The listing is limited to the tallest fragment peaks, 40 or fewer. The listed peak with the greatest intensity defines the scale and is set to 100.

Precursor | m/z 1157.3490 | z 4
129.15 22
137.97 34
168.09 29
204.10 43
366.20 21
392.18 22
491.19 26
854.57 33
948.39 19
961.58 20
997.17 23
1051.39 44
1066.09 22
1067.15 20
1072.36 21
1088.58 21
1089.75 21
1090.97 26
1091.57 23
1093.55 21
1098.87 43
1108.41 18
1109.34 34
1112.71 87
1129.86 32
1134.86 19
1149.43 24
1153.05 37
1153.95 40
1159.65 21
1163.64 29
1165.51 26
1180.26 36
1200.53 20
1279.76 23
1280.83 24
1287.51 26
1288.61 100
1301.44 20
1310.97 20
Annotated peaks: no ion series assigned
Best candidate: no confident match

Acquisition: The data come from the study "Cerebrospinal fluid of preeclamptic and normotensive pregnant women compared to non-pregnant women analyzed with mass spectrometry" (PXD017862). Sample origin: Homo sapiens. The sample: material: cerebrospinal fluid. Proteolysis: trypsin. Note that the data were acquired on Orbitrap Fusion Lumos with HCD fragmentation. The fragment scans are low resolution (about ±0.5 m/z).